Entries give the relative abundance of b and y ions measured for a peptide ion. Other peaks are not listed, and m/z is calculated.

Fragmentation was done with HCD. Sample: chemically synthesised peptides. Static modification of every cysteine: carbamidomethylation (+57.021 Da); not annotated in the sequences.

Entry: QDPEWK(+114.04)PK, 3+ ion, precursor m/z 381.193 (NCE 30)
147.113 [300] <y1>
244.093 [90] <b2>
244.166 [999] <y2>
341.146 [50] <b3>
449.743 [100] <y6++>
470.188 [70] <b4>
486.303 [180] <y3>
672.383 [80] <y4>
801.425 [40] <y5>

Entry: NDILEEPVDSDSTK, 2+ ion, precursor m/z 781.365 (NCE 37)
147.113 [80] <y1>
230.077 [999] <b2>
248.160 [70] <y2>
335.193 [220] <y3>
343.161 [779] <b3>
424.703 [10] <y8++>
450.219 [110] <y4>
456.245 [40] <b4>
537.251 [350] <y5>
652.278 [260] <y6>
751.347 [50] <y7>
848.400 [639] <y8>
977.442 [130] <y9>
1106.485 [130] <y10>
1219.569 [140] <y11>
1332.653 [10] <y12>

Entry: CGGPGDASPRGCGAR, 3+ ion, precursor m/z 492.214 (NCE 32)
175.119 [70] <y1>
218.059 [220] <b2>
275.081 [280] <b3>
387.195 [60] <y7++>
430.711 [110] <y8++>
466.230 [779] <y9++>
520.230 [40] <y5>
523.743 [180] <y10++>
544.182 [20] <b6>
552.254 [569] <y11++>
600.781 [999] <y12++>
629.291 [999] <y13++>
657.802 [859] <y14++>

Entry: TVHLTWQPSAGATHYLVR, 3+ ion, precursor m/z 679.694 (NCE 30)
175.119 [130] <y1>
201.123 [60] <b2>
274.187 [20] <y2>
338.182 [649] <b3>
344.200 [120] <y5++>
369.700 [70] <b6++>
387.271 [80] <y3>
394.724 [80] <y6++>
430.243 [40] <y7++>
433.730 [50] <b7++>
451.266 [180] <b4>
458.754 [120] <y8++>
494.272 [120] <y9++>
537.788 [70] <y10++>
550.335 [220] <y4>
552.314 [190] <b5>
586.315 [659] <y11++>
650.344 [20] <y12++>
687.394 [200] <y5>
738.393 [100] <b6>
743.383 [80] <y13++>
788.441 [240] <y6>
793.907 [140] <y14++>
850.449 [120] <y15++>
859.478 [110] <y7>
866.452 [260] <b7>
916.500 [559] <y8>
918.979 [90] <y16++>
987.537 [320] <y9>
1074.569 [210] <y10>
1171.622 [999] <y11>
1299.680 [50] <y12>

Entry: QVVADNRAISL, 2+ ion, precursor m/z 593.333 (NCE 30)
132.102 [100] <y1>
219.134 [450] <y2>
228.134 [390] <b2>
327.203 [90] <b3>
332.218 [10] <y3>
398.240 [20] <b4>
427.728 [40] <b8++>
479.769 [20] <y9++>
484.270 [10] <b9++>
527.786 [80] <b10++>
559.356 [30] <y5>
627.310 [20] <b6>
673.399 [350] <y6>
788.426 [320] <y7>
854.448 [40] <b8>
859.463 [859] <y8>
958.532 [999] <y9>
967.532 [60] <b9>
1057.600 [50] <y10>

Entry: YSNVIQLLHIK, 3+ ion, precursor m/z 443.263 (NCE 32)
147.113 [300] <y1>
199.132 [40] <y3++>
251.103 [320] <b2>
255.674 [50] <y4++>
260.197 [470] <y2>
312.216 [40] <y5++>
365.146 [779] <b3>
376.245 [50] <y6++>
397.256 [999] <y3>
432.787 [130] <y7++>
464.214 [599] <b4>
482.321 [40] <y8++>
510.340 [709] <y4>
539.343 [30] <y9++>
577.298 [80] <b5>
582.859 [40] <y10++>
623.424 [919] <y5>
705.357 [20] <b6>
751.482 [899] <y6>
864.567 [779] <y7>
963.635 [120] <y8>

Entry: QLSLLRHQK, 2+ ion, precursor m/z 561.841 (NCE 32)
147.113 [306] <y1>
242.150 [184] <b2>
275.171 [102] <y2>
329.182 [61] <b3>
397.753 [41] <y6++>
412.230 [122] <y3>
424.759 [143] <b7++>
441.269 [143] <y7++>
488.788 [306] <b8++>
497.811 [163] <y8++>
568.331 [204] <y4>
681.415 [265] <y5>
711.451 [82] <b6>
794.500 [184] <y6>
848.510 [143] <b7>
881.532 [999] <y7>
976.569 [61] <b8>
994.616 [143] <y8>

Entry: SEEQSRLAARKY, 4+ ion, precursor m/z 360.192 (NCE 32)
182.081 [130] <y1>
217.082 [120] <b2>
304.679 [30] <y5++>
310.176 [90] <y2>
322.194 [50] <y8+++>
361.221 [50] <y6++>
439.272 [120] <y7++>
451.222 [30] <b8++>
466.277 [90] <y3>
482.788 [999] <y8++>
537.314 [539] <y4>
546.817 [759] <y9++>
608.352 [490] <y5>
611.339 [200] <y10++>
721.436 [180] <y6>

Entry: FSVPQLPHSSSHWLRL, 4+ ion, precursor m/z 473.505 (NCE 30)
235.108 [200] <b2>
401.287 [60] <y3>
449.748 [30] <y7++>
493.264 [60] <y8++>
519.948 [999] <y13+++>
552.970 [60] <y14+++>
561.794 [170] <y9++>
587.366 [120] <y4>
610.320 [539] <y10++>
666.862 [230] <y11++>
730.891 [110] <y12++>
779.418 [280] <y13++>
985.521 [100] <y8>
1219.633 [100] <y10>

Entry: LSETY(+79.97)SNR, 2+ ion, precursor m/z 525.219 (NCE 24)
175.119 [70] <y1>
201.123 [569] <b2>
289.162 [50] <y2>
330.166 [100] <b3>
360.639 [70] <y5++>
376.194 [230] <y3>
425.161 [490] <y6++>
431.214 [90] <b4>
468.677 [639] <y7++>
619.224 [410] <y4>
674.243 [30] <b5>
720.271 [959] <y5>
849.314 [709] <y6>
936.346 [999] <y7>

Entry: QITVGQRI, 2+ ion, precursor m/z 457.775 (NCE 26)
132.102 [120] <y1>
242.150 [150] <b2>
286.679 [40] <y5++>
337.203 [70] <y6++>
343.198 [50] <b3>
392.227 [150] <b7++>
416.262 [50] <y3>
473.283 [999] <y4>
572.352 [260] <y5>
673.399 [929] <y6>
783.447 [50] <b7>
786.483 [40] <y7>

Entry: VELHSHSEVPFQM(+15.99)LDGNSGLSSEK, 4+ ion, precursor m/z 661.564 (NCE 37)
147.113 [140] <y1>
229.118 [310] <b2>
240.134 [60] <b4++>
276.155 [70] <y2>
342.202 [20] <b3>
352.180 [40] <b6++>
363.187 [290] <y3>
372.521 [40] <b10+++>
395.696 [110] <b7++>
450.219 [559] <y4>
460.217 [559] <b8++>
479.261 [80] <b4>
509.751 [939] <b9++>
513.242 [30] <b13+++>
558.278 [559] <b10++>
563.304 [110] <y5>
566.293 [80] <b5>
620.325 [310] <y6>
631.812 [250] <b11++>
646.300 [50] <b17+++>
691.317 [90] <y13++>
695.841 [150] <b12++>
703.352 [110] <b6>
707.357 [330] <y7>
769.359 [50] <b13++>
790.384 [220] <b7>
821.400 [110] <y8>
878.421 [480] <y9>
919.427 [460] <b8>
993.448 [509] <y10>
1018.495 [999] <b9>
1106.532 [130] <y11>
1253.568 [20] <y12>
1262.616 [70] <b11>

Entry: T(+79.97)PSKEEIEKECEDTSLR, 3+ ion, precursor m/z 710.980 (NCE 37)
175.119 [260] <y1>
288.203 [60] <y2>
375.235 [100] <y3>
440.695 [40] <y7++>
476.283 [579] <y4>
569.264 [270] <y9++>
591.310 [380] <y5>
633.785 [90] <y10++>
690.327 [90] <y11++>
720.352 [430] <y6>
754.849 [130] <y12++>
819.370 [220] <y13++>
880.383 [999] <y7>
883.417 [300] <y14++>
926.933 [200] <y15++>
975.460 [80] <y16++>
1009.425 [879] <y8>
1137.521 [370] <y9>
1266.563 [210] <y10>
1379.647 [70] <y11>

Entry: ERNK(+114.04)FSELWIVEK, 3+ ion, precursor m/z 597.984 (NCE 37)
147.113 [509] <y1>
276.155 [639] <y2>
286.151 [140] <b2>
321.670 [70] <b4++>
375.224 [999] <y3>
400.194 [230] <b3>
488.308 [739] <y4>
503.241 [60] <b7++>
642.332 [310] <b4>
652.823 [60] <b9++>
674.387 [759] <y5>
787.471 [390] <y6>
789.400 [200] <b5>
876.432 [100] <b6>
916.514 [210] <y7>
1003.546 [290] <y8>
1005.475 [410] <b7>
1118.559 [130] <b8>
1304.638 [40] <b9>